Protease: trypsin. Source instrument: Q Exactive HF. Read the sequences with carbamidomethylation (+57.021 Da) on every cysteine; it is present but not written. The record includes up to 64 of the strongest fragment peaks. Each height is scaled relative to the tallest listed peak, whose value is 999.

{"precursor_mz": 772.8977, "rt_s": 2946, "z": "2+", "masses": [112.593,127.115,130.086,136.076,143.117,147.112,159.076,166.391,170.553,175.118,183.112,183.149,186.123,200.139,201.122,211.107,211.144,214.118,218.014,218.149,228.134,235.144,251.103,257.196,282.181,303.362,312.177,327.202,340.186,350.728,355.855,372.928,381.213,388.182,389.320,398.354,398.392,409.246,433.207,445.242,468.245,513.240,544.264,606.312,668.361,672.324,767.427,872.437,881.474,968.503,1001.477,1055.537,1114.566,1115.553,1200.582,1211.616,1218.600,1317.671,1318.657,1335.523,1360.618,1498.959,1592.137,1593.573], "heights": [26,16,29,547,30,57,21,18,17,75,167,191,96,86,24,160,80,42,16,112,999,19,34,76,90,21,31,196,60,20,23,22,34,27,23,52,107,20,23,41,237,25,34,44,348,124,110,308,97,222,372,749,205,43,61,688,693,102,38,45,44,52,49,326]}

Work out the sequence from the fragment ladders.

With a charge of 2+, the precursor at m/z 772.8977 amounts to 1543.781 Da as a neutral molecule.

The y series goes from the C-terminus, and its starting value is water plus a proton (19.018):
y1 147.112: +128.094 = K
y2 218.149: +71.037 = A
y3 381.213: +163.064 = Y
y4 468.245: +87.032 = S
y6 668.361: +200.116 = possibly L/I + S, or T + V
y7 767.427: +99.066 = V
y8 881.474: +114.047 = N
y9 968.503: +87.029 = S
y10 1055.537: +87.034 = S
y11 1218.600: +163.063 = Y
y12 1317.671: +99.071 = V
Gap from the last y ion to MH+: 227.12 = possibly L/I + N, or Q + V

Starting from a proton (1.007), the b series reads from the N-terminus:
b2 228.134: +227.127 = possibly A + R, or L/I + N, or Q + V
b3 327.202: +99.068 = V

Reading, N- to C-terminus: <227.127>VYSSNV<200.116>SYAK (unresolved stretches are given as masses).

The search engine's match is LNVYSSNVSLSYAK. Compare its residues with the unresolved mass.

LN accounts for the 227.127 gap (calc. 227.127).
SL accounts for the 200.116 gap (calc. 200.116).
The peptide's calculated mass is 1543.788 Da.

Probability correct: 99%
Peak annotations: 130.09 y1-NH3; 136.08 immonium Y; 147.11 y1; 186.12 internal NV-CO; 200.14 a2; 201.12 y2-NH3; 211.11 b2-NH3; 214.12 internal NV; 218.15 y2; 228.13 b2; 251.10 internal YS; 327.20 b3; 381.21 y3; 388.18 internal SSNV; 468.25 y4; 668.36 y6; 767.43 y7; 881.47 y8; 968.50 y9; 1055.54 y10; 1200.58 y11-H2O; 1218.60 y11; 1317.67 y12
Further peaks fit a co-eluting peptide: GLYPLETVQTMHR/2 at m/z 772.90, with 175.12 y1; 312.18 y2; 544.26 y4; 672.32 y5; 872.44 y7; 1001.48 y8; 1114.57 y9; 1211.62 y10